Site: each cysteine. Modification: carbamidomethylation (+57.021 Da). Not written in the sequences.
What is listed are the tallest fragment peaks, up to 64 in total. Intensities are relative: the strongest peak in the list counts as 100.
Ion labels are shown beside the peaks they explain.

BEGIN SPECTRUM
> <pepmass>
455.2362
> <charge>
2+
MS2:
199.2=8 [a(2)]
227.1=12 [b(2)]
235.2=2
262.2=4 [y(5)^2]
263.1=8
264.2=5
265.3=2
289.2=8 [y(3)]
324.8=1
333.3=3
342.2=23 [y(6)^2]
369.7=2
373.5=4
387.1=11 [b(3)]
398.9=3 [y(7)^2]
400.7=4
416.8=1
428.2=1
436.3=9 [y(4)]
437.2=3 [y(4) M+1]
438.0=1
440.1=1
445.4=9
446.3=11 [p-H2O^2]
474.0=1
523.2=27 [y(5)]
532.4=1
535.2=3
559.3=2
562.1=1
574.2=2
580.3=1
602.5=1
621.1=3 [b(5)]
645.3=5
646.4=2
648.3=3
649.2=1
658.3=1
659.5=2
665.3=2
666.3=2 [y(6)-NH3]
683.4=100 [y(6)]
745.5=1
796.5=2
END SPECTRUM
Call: LLCSFGGR (0.95)
Modifications: only the fixed ones
Chemical formula: C39H64N12O11S
Monoisotopic mass: 908.4538 Da
Mass error: +4.4 ppm
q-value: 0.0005
Neutral mass: 908.458 Da
Order not fixed by the main ion series: G6-R8

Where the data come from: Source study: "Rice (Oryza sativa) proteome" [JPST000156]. The sample material stems from Oryza sativa. Sample conditions: material: undifferentiated cultured cells; extract: tryptic digest; fraction: IEF fraction 5. The digestion used trypsin. Note that the instrument was LTQ Orbitrap. Fragments were measured at unit resolution, so match them within 0.5 m/z.